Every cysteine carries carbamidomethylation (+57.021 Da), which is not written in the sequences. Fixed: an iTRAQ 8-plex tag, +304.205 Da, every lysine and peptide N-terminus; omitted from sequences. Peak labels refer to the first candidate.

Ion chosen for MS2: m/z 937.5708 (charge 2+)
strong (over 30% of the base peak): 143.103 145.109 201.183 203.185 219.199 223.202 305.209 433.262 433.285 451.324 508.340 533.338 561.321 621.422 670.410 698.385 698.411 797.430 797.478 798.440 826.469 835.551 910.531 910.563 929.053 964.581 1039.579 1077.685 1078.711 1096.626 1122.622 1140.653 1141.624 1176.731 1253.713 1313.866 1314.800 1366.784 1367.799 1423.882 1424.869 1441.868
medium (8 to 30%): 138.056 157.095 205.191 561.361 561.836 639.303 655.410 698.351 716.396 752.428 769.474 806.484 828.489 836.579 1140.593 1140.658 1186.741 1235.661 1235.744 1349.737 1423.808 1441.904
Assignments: 305.21: intact tag; 433.26: b1; 451.32: y1; 508.34: y2; 533.34: a2; 561.32: b2; 621.42: y3; 698.39: b3; 835.55: y5; 910.53: b5; 929.05: prec-17^2; 964.58: y6; 1039.58: b6; 1077.69: y7; 1122.62: b7-18; 1140.65: b7; 1176.73: y8; 1253.71: b8; 1366.78: b9; 1423.81: b10; 1423.88: y10-18; 1424.87: y10-17; 1441.87: y10
Candidate sequences:
#1 QQHVIETLIGK (99%)
Calculated mass: 1873.1247 Da | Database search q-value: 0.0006 | From protein: T-complex protein 1 subunit epsilon (CCT5, A0ABI7YZ56) | Position in protein: 503-513 | Species: Felis catus

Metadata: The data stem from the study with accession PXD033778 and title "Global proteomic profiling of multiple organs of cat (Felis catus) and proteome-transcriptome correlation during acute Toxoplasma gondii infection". Biological source: Felis catus. The protease used was trypsin. Tandem mass spectra were obtained on TripleTOF 5600.